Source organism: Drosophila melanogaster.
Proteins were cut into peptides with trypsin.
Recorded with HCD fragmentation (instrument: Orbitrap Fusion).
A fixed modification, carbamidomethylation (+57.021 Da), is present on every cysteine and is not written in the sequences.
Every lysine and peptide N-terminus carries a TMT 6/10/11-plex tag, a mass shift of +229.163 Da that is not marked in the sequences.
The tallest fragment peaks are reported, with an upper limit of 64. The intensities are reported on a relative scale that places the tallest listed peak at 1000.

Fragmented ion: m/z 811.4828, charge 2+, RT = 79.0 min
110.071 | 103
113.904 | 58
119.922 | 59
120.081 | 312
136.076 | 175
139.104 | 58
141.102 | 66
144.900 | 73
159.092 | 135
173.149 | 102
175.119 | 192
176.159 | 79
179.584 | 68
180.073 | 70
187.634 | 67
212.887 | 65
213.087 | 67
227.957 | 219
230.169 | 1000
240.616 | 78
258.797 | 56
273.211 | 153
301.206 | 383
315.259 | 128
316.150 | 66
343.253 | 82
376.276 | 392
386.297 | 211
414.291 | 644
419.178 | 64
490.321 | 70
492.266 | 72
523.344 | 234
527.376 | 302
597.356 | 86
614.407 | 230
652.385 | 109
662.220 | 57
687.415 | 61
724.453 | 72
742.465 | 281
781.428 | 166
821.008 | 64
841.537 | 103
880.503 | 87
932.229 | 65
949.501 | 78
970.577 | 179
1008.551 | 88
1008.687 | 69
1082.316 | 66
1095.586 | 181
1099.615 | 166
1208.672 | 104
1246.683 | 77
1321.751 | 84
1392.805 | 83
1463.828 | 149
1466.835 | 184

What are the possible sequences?
ALISQVEEFK, 99%

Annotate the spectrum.
376.276 → y1
523.344 → y2
652.385 → y3
781.428 → y4
880.503 → y5
1008.551 → y6
1095.586 → y7
1208.672 → y8
1321.751 → y9
301.206 → b1
414.291 → b2
527.376 → b3
614.407 → b4
742.465 → b5
841.537 → b6
970.577 → b7
1099.615 → b8
1246.683 → b9
724.453 → b5-H2O
273.211 → a1
386.297 → a2
120.081 → Imm-F
230.169 → whole tag

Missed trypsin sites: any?
Zero.

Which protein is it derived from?
Dynactin subunit 2 (DCTN2-p50, Q7K2D2), residues 170 to 179.